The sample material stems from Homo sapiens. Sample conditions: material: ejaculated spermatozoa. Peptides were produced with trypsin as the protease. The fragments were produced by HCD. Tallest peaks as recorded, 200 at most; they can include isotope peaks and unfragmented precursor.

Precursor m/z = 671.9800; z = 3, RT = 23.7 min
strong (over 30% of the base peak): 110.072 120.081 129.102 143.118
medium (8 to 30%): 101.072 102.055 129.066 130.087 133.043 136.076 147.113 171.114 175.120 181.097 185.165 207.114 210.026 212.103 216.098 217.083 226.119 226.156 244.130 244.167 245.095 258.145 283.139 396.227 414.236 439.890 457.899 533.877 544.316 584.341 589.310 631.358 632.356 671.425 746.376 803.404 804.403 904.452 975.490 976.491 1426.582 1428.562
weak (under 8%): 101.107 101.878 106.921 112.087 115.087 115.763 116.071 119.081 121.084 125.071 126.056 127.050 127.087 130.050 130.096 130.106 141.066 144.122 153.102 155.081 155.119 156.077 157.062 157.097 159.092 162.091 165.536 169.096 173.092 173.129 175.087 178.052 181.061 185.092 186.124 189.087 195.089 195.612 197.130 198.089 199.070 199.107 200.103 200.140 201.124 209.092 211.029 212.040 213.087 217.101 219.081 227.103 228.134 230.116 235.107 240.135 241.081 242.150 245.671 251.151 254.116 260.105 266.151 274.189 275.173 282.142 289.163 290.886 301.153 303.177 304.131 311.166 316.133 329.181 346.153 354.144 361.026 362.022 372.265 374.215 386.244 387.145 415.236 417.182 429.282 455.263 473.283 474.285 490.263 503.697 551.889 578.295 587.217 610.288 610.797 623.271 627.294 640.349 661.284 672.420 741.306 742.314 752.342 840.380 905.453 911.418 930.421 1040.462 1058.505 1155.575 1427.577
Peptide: FSSETAATPM[Oxidation]ATGDSAVAQR, 99%
Chemical formula: C82H132N24O33S
Calculated mass: 2012.9109 Da
Error: +3.6 ppm
Intensity explained: 29%
Backbone bonds with an ion: 13 of 19
From protein: EF-hand calcium-binding domain-containing protein 6 (EFCAB6, Q5THR3)
Position in protein: 1241-1260
Order not fixed by the main ion series: F1-S2, S3-A6, A7-T8, P9-M10
Identified fragments: [(120.081, "immonium F"), (175.120, "y1"), (803.404, "y8"), (631.358, "y6"), (975.490, "y10"), (101.072, "immonium Q"), (904.452, "y9"), (102.055, "immonium E"), (207.114, "a2"), (746.376, "y7"), (212.103, "internal ATG-H2O"), (226.119, "internal TAA-H2O"), (804.403, "y8 iso1"), (244.130, "internal TAA"), (258.145, "internal SAV"), (544.316, "y5"), (976.491, "y10 iso1"), (632.356, "y6 iso1"), (304.131, "b3-H2O"), (374.215, "y3"), (473.283, "y4"), (235.107, "b2"), (1155.575, "y12-CH4SO"), (240.135, "internal SAV-H2O"), (905.453, "y9 iso1"), (242.150, "internal AVA"), (316.133, "internal PM[Oxidation]A"), (578.295, "y12-CH4SO²⁺"), (121.084, "immonium F iso1"), (303.177, "y2"), (610.288, "y12²⁺"), (623.271, "b6"), (230.116, "internal ATG"), (329.181, "internal SAVA"), (417.182, "internal ATPM[Oxidation]"), (474.285, "y4 iso1"), (112.087, "immonium R-NH3")]